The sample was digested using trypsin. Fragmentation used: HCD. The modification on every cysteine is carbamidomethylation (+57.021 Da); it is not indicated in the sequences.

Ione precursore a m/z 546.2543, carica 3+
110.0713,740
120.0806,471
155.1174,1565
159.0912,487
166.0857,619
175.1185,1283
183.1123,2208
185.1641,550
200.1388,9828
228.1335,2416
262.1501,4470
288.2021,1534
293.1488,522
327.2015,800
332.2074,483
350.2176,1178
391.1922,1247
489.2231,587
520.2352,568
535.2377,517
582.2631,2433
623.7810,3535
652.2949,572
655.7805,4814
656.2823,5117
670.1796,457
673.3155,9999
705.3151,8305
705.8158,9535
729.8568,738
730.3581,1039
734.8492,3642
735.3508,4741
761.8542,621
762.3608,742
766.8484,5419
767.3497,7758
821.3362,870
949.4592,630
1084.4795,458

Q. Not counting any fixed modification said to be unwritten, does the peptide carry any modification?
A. Yes, the following: oxidation on M4.

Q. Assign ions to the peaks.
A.
* 159.0912 = W immonium
* 175.1185 = y1
* 200.1388 = a2
* 228.1335 = b2
* 262.1501 = y2
* 327.2015 = b3
* 391.1922 = y3
* 489.2231 = y7²⁺
* 520.2352 = y4
* 582.2631 = y8²⁺
* 623.7810 = b9²⁺
* 655.7805 = y9²⁺
* 656.2823 = y9²⁺ M+1
* 673.3155 = y10-CH4SO²⁺
* 705.3151 = y10²⁺
* 705.8158 = y10²⁺ M+1
* 729.8568 = y11-CH4SO²⁺
* 730.3581 = y11-CH4SO²⁺ M+1
* 761.8542 = y11²⁺
* 762.3608 = y11²⁺ M+1
* 821.3362 = y6

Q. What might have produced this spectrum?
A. NLVM(ox)WRDWEESR - high, 99%

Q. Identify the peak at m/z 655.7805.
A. The ion y9²⁺ accounts for m/z 655.7805: the last 9 residues (MWRDWEESR), charge 2+.

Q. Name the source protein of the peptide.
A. ER membrane protein complex subunit 9 (EMC9, Q9Y3B6), residues 146 to 157.

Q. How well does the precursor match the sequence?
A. Theoretical m/z 546.2561; mass error -3.2 ppm.